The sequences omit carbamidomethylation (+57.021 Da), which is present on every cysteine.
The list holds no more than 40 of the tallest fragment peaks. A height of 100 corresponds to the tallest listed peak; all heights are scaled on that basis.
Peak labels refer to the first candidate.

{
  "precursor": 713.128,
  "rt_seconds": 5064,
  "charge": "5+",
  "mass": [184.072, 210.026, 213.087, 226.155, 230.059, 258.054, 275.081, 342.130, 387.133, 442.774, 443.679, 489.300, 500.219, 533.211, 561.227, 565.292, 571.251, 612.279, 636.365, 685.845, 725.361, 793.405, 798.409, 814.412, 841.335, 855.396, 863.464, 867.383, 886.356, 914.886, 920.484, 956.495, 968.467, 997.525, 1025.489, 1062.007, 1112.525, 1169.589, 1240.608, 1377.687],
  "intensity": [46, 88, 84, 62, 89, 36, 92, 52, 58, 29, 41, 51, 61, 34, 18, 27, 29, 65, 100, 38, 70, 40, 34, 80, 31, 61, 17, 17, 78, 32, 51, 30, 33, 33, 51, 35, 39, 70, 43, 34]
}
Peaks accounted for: 489.300 [y5]; 636.365 [y6 +F]; 997.525 [y9 +DFV]; 1169.589 [y11 +GD]; 1240.608 [y12 +A]; 1377.687 [y13 +H]; 1025.489 [y19 2+]; 275.081 [b2 +CN]; 500.219 [b4 +PK]; 886.356 [b7 +PCE]; 443.679 [b7 2+]; 258.054 [b2-NH3]; 342.130 [internal PDE]; 387.133 [internal PCE]; 612.279 [internal PKPCE]; 725.361 [internal PKPCEL]
ID: CNPKPCELPDETAN[+0.9840]GHYSIHAGDDFVFGATIK
Reliability: 60%
Neutral mass: 3560.604 Da

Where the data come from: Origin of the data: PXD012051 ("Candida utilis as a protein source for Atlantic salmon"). The sample was sourced from Salmo salar. Sample conditions: material: blood plasma. The protease used was trypsin. Spectrometer: Q Exactive.